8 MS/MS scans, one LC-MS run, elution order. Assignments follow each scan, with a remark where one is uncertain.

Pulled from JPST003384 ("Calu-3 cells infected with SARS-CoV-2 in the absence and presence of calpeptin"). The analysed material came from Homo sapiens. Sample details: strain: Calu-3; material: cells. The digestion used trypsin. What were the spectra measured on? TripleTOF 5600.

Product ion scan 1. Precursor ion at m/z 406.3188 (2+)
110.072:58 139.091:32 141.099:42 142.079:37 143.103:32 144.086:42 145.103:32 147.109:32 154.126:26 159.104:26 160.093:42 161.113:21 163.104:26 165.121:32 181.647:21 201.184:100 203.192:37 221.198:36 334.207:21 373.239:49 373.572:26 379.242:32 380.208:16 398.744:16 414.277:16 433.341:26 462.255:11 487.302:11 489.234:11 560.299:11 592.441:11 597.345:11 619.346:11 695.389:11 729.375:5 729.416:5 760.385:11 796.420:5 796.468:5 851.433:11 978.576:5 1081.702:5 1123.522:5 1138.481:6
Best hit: unidentified

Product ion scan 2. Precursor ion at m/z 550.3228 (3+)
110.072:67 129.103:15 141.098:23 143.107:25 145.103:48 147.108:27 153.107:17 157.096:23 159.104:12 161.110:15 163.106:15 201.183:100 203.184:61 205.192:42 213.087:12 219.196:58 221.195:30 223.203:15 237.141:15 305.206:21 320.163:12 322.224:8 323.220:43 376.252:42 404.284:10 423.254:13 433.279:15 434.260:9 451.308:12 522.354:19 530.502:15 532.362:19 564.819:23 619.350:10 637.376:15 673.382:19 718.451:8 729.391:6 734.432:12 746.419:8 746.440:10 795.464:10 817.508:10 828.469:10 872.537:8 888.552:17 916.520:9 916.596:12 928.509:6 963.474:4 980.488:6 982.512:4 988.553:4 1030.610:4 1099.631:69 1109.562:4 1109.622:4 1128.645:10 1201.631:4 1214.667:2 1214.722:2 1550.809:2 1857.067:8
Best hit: no confident match

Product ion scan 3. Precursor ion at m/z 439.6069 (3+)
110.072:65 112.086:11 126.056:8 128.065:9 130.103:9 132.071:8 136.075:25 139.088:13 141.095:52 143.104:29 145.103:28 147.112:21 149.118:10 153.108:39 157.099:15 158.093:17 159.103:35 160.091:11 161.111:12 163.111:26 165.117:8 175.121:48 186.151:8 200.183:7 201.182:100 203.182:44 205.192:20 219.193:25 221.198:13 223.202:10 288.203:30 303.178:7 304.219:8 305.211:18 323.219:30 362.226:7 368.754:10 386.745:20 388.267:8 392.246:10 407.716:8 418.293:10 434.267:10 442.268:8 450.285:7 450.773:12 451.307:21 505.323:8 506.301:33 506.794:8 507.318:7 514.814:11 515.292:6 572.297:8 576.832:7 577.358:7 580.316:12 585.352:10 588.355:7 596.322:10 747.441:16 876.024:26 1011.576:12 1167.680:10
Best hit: unassigned

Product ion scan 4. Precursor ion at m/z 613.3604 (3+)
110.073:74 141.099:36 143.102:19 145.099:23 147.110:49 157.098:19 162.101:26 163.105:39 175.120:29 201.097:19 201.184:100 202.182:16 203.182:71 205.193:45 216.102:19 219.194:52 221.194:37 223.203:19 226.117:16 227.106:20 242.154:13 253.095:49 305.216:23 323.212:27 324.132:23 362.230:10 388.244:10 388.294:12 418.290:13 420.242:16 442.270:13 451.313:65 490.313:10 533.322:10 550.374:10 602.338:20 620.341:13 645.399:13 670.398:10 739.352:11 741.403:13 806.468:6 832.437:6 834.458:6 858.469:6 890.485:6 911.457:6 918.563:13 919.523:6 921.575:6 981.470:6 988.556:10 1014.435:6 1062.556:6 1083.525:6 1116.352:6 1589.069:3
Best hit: none found

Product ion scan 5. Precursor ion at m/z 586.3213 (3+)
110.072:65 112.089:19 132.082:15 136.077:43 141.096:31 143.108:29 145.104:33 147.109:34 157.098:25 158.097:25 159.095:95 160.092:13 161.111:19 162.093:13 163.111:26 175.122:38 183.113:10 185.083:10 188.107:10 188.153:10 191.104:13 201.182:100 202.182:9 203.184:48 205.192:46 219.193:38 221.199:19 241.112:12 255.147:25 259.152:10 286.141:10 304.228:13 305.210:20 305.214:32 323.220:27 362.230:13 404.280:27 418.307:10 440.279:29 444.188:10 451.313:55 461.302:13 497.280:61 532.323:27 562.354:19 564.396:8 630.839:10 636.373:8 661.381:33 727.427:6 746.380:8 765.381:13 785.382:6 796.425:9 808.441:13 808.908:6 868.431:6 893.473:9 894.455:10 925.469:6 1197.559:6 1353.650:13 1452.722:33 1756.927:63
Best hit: (itraq8)-VGEAWQERPGAPR (toss-up)
Fragment matches: 175.122 (y1) | 255.147 (y2-NH3) | 305.210 (intact tag) | 404.280 (b1) | 461.302 (b2) | 497.280 (y5) | 562.354 (a3) | 630.839 (b8^2) | 661.381 (b4) | 893.473 (y8-NH3) | 1353.650 (y12) | 1756.927 (prec)

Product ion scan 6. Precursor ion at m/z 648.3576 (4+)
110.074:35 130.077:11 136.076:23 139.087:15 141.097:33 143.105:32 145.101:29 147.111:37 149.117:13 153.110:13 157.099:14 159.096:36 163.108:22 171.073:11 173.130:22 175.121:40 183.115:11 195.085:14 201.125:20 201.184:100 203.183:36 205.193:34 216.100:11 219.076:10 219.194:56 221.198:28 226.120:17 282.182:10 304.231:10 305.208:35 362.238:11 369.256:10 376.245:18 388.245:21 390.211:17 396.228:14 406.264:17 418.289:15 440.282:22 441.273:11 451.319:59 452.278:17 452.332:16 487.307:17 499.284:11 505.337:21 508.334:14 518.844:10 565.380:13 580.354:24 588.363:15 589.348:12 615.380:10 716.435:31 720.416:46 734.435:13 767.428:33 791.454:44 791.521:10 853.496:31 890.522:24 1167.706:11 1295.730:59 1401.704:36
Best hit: (itraq8)-K(itraq8)LGEMWNNLNDSEK(itraq8) (toss-up)
Fragment matches: 369.256 (b1^2) | 451.319 (y1) | 518.844 (b4^2) | 580.354 (y2) | 1167.706 (b5)

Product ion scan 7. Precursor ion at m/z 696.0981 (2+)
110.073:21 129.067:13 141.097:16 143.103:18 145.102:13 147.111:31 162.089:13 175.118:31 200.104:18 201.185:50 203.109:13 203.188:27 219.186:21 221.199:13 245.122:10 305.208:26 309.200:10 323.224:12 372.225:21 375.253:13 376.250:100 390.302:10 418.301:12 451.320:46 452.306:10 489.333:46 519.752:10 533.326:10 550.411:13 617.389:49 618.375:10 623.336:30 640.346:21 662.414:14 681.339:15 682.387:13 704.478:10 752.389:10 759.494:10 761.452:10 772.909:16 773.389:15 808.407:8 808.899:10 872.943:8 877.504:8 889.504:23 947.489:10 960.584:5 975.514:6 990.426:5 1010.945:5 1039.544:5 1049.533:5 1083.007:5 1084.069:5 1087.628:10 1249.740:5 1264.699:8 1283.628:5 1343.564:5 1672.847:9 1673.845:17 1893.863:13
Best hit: no confident match

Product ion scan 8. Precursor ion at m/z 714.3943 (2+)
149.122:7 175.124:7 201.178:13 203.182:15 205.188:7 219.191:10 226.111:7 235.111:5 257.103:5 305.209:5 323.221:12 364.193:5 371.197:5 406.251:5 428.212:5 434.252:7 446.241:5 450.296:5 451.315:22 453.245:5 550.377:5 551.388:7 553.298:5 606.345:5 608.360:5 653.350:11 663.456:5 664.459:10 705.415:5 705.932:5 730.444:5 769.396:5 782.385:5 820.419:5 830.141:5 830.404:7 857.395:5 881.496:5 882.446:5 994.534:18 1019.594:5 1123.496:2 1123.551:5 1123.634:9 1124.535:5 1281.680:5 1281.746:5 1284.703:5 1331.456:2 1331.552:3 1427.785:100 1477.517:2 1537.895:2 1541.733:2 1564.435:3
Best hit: (itraq8)-EIVEMLFSR (toss-up)
Fragment matches: 305.209 (intact tag) | 434.252 (b1) | 653.350 (y5) | 782.385 (y6) | 994.534 (y8) | 1019.594 (b6) | 1427.785 (prec)